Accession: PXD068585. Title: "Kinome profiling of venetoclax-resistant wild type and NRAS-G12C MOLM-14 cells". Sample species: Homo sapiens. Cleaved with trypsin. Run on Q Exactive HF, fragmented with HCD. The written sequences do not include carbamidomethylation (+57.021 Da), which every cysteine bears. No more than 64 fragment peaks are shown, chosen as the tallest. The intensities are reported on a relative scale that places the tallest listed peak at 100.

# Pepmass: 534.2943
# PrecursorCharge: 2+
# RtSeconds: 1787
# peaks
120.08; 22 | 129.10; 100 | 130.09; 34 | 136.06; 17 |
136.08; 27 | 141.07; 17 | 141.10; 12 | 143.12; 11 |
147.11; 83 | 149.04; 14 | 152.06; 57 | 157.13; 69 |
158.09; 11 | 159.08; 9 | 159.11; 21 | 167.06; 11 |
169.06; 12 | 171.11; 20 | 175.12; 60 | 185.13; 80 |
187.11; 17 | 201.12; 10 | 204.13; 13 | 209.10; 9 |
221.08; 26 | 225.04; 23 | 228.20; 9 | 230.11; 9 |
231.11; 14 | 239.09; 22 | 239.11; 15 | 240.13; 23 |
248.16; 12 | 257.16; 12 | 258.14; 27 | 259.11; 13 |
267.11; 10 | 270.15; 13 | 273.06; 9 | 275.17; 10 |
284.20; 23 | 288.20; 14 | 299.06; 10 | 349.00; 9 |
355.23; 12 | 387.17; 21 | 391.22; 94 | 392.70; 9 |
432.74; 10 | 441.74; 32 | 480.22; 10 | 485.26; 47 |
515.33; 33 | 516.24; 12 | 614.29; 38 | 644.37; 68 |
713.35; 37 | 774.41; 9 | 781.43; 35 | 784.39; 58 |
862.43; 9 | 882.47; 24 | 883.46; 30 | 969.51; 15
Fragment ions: 129.10 [y(1)-H2O+], 130.09 [y(1)-NH3+], 147.11 [y(1)+], 157.13 [a(2)+], 185.13 [b(2)+], 284.20 [b(3)+], 355.23 [b(4)+], 392.70 [y(8)++], 614.29 [y(6)+], 713.35 [y(7)+], 784.39 [y(8)+], 883.46 [y(9)+]
Best match: ALVAVGDHASK (99%)
Mods: none
Chemical formula: C46H78N14O15
Monoisotopic mass: 1066.5771 Da
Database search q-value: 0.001
Protein: Aspartate--tRNA ligase, cytoplasmic (DARS1, P14868)
Residues: 89-99
Measured neutral mass: 1066.574 Da
Termini: one end was not made by the enzyme
Residues whose order the peaks leave open: A1-L2, G6-S10